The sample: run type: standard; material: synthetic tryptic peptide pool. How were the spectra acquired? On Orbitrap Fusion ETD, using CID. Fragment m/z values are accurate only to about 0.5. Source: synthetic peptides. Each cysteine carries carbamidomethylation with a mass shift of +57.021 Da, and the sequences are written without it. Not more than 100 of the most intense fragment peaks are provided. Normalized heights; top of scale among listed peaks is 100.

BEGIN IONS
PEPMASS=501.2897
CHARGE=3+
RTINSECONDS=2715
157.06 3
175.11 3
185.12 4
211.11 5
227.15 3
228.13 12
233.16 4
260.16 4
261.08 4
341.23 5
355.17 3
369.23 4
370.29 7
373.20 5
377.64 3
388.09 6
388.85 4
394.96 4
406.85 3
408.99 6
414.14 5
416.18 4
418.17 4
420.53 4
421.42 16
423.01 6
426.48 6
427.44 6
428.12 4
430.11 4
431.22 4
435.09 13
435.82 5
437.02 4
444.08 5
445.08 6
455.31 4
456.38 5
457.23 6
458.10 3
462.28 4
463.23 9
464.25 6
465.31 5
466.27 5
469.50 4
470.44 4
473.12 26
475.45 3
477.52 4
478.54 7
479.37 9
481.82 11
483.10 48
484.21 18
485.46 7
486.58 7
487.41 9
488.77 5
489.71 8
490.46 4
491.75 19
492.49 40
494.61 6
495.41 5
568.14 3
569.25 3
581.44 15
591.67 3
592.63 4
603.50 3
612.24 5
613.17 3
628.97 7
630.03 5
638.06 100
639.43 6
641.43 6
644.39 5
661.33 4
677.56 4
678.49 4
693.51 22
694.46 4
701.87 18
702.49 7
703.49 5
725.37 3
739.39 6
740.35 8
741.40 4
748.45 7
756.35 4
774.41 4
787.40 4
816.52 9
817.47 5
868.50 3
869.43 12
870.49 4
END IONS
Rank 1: VQLYHLSLRLPY
Match probability: 99%
Could also be: none in contention
Error: +1.3 ppm
Bond coverage: 6 of 11
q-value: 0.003
Order not fixed by the main ion series: Y4-H5, L8-Y12
Identified fragments:
| m/z | ion |
|---|---|
| 748.45 | y6 |
| 581.44 | y9^2+ +YHL |
| 638.06 | y10^2+ +L |
| 701.87 | y11^2+ +Q |
| 228.13 | b2 +VQ |
| 341.23 | b3 +L |
| 641.43 | b5 +YH |
| 421.42 | b7^2+ +LS |